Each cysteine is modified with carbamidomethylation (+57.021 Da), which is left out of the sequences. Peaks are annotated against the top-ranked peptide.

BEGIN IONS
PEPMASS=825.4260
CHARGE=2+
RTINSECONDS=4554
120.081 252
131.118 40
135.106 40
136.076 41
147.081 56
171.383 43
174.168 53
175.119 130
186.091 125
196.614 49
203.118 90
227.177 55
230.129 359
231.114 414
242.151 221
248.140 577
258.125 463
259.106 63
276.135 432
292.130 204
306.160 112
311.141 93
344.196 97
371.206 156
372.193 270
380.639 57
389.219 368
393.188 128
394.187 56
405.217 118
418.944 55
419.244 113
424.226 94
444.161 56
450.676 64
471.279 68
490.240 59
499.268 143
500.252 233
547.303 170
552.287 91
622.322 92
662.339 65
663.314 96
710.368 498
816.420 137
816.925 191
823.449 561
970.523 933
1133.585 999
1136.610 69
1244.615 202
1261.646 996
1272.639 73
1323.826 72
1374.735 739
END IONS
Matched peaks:
- y1, 175.119
- y2, 306.160
- y3, 419.244
- y4, 547.303
- y5, 710.368
- y6, 823.449
- y7, 970.523
- y8, 1133.585
- y9, 1261.646
- y10, 1374.735
- b2, 276.135
- b3, 389.219
- y9-NH3, 1244.615
- b2-H2O, 258.125
- b2-NH3, 259.106
- b3-H2O, 371.206
- b3-NH3, 372.193
- b4-H2O, 499.268
- b4-NH3, 500.252
- b5-NH3, 663.314
- a2, 248.140
- precursor-H2O²⁺, 816.420
- precursor-NH3²⁺, 816.925
- int. IQ, 242.151
- int. QY, 292.130
- int. YF, 311.141
- int. IQY, 405.217
- int. YFL, 424.226
- int. FIQY, 552.287
- imm F, 120.081
- imm Y, 136.076
Putative IDs:
#1 QFIQYFLYQIMR, probability 0.99
Modifications: none
Theoretical neutral mass: 1648.8436 Da
Precursor error: -3.7 ppm
Explained intensity: 81%
Backbone bonds with an ion: 10 of 11
From protein: Mitogen-activated protein kinase HOG1 (HOG1, P0C431)
Protein positions: 116-127
Precursor neutral mass: 1648.837 Da
Residues whose order the peaks leave open: Q1-F2

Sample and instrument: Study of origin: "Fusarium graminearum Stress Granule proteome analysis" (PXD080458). The sample analysed here came from Fusarium graminearum. The study characterises heat shock-induced stress granule-like structures in the wheat pathogen Fusarium graminearum, using purification followed by RNA-seq and proteomics. Proteins in the stress granule-enriched fraction were compared with whole-cell lysate under heat shock to find putative stress granule components, such as the mRNA export factor FgYra1. Conditions of this sample: extract: stress granule-enriched fraction. Proteolytic enzyme: trypsin. Acquisition instrument: Q Exactive.